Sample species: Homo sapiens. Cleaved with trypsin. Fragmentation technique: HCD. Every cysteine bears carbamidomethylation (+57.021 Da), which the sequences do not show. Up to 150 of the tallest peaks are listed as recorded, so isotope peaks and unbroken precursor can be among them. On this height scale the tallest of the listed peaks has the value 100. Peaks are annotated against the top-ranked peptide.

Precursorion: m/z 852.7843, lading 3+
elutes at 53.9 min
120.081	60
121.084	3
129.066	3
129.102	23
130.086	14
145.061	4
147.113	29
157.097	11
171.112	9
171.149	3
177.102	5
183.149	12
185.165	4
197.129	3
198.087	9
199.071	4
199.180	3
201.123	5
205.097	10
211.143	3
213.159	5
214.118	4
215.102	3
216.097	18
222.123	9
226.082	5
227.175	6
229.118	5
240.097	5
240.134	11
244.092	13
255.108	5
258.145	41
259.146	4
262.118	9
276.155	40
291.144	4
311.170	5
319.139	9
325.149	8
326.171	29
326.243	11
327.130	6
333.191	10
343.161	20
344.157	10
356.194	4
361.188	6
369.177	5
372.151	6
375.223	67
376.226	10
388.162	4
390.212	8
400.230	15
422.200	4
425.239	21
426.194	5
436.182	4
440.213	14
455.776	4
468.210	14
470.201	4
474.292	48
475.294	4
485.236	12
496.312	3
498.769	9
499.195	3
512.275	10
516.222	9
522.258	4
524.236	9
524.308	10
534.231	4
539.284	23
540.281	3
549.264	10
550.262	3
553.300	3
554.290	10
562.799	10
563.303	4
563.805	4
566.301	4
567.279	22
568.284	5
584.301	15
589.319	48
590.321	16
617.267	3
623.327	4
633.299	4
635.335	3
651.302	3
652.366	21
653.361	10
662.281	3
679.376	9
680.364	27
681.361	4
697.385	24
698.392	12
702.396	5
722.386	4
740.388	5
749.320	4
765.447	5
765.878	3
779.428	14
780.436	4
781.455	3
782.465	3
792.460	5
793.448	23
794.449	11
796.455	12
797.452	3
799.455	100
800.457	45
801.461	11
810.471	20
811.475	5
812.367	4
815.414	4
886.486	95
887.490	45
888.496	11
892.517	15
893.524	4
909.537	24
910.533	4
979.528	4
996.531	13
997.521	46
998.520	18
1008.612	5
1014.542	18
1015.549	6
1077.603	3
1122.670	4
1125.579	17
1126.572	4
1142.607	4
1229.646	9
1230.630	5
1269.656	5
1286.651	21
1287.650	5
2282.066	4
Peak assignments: 147.113 (y1+ +K) | 276.155 (y2+ +E) | 375.223 (y3+ +V) | 474.292 (y4+ +V) | 589.319 (y5+ +D) | 702.396 (y6+ +I) | 799.455 (y7+ +P) | 400.230 (y7++) | 886.486 (y8+ +S) | 1014.542 (y9+ +Q) | 1142.607 (y10+ +Q) | 1229.646 (y11+ +S) | 1286.651 (y12+ +G) | 171.112 (b2+ +LG) | 356.194 (b4+ +AN) | 485.236 (b5+ +E) | 584.301 (b6+ +V) | 697.385 (b7+ +L) | 810.471 (b8+ +L) | 909.537 (b9+ +V) | 1008.612 (b10+ +V) | 129.102 (y1-H2O+) | 130.086 (y1-NH3+) | 258.145 (y2-H2O+) | 996.531 (y9-H2O+) | 997.521 (y9-NH3+) | 498.769 (y9-H2O++) | 1125.579 (y10-NH3+) | 562.799 (y10-H2O++) | 765.878 (y15-NH3++) | 815.414 (y16-NH3++) | 468.210 (b5-NH3+) | 567.279 (b6-NH3+) | 679.376 (b7-H2O+) | 680.364 (b7-NH3+) | 792.460 (b8-H2O+) | 793.448 (b8-NH3+) | 892.517 (b9-NH3+) | 129.066 (internal-GA) | 145.061 (internal-GS) | 157.097 (internal-VG) | 177.102 (internal-GF-CO) | 183.149 (internal-PI-CO) | 185.165 (internal-VL-CO) | 198.087 (internal-SQ-H2O) | 199.180 (internal-LL-CO) | 201.123 (internal-EV-CO) | 205.097 (internal-GF) | 211.143 (internal-PI) | 213.159 (internal-VL) | 214.118 (internal-VGG) | 215.102 (internal-DV) | 216.097 (internal-SQ) | 226.082 (internal-NE-H2O) | 227.175 (internal-LL) | 229.118 (internal-EV) | 244.092 (internal-NE) | 262.118 (internal-GGF) | 319.139 (internal-GGFG) | 325.149 (internal-NEV-H2O) | 326.171 (internal-PID) | 326.243 (internal-VLL) | 343.161 (internal-NEV) | 344.157 (internal-SQQ) | 361.188 (internal-VGGF) | 372.151 (internal-GANE) | 425.239 (internal-PIDV) | 524.308 (internal-PIDVV) | 120.081 (immonium F) | 121.084 (immonium F isotope) | 259.146 (y2-H2O+ isotope) | 376.226 (y3+ isotope) | 475.294 (y4+ isotope) | 563.303 (y10-H2O++ isotope) | 563.805 (y10-H2O++ 2nd isotope) | 568.284 (b6-NH3+ isotope) | 590.321 (y5+ isotope) | 698.392 (b7+ isotope) | 794.449 (b8-NH3+ isotope) | 800.457 (y7+ isotope) | 801.461 (y7+ 2nd isotope) | 811.475 (b8+ isotope) | 887.490 (y8+ isotope) | 888.496 (y8+ 2nd isotope) | 893.524 (b9-NH3+ isotope) | 910.533 (b9+ isotope) | 998.520 (y9-NH3+ isotope) | 1015.549 (y9+ isotope) | 1287.650 (y12+ isotope)
Putative peptide: LGANEVLLVVGGFGSQQSPIDVVEK selected as M+1 - probable, 85%; or LGANEVLLVVGGFGSQ(+0.98)QSPIDVVEK - outside chance, 5%
Cleavages seen: 20 of 24 | Protein: Kelch-like protein 12 (KLHL12, Q53G59) | Location: 277-301 | Residues whose order the peaks leave open: L1-G2, A3-N4, G11-F13